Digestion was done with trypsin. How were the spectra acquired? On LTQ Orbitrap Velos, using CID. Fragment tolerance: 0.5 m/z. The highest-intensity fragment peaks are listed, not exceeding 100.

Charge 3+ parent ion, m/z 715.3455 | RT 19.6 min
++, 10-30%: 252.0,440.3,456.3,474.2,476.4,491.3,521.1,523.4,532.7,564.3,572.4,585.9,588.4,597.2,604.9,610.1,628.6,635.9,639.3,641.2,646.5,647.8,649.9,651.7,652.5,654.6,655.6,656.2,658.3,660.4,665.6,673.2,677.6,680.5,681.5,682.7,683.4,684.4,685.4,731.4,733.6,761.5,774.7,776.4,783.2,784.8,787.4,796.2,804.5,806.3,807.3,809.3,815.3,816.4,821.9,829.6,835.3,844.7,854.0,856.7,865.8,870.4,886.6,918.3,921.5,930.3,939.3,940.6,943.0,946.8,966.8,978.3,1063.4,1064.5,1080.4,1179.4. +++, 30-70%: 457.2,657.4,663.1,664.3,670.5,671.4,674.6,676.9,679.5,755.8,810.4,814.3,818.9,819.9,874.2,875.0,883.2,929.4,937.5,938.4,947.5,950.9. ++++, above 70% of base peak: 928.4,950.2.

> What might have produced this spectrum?
1) DK(+8.01)QQAEENEK(+8.01)NLEDQSSK(+8.01) 99%

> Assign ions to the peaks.
252.0 (b2) | 457.2 (y4) | 532.7 (y9 2+) | 572.4 (y5) | 597.2 (y10 2+) | 654.6 (y11 2+) | 664.3 (b17 3+) | 814.3 (y7) | 815.3 (y7 13C) | 818.9 (y14 2+) | 844.7 (b14 2+) | 883.2 (y15 2+) | 928.4 (y8) | 929.4 (y8 13C) | 1064.5 (y9) | 1080.4 (b9)

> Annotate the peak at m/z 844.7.
The signal at m/z 844.7 is annotated b14 2+: the first 14 residues (DKQQAEENEKNLED), charge 2+.

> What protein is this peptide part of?
Raftlin (RFTN1, Q14699), residues 470 to 487.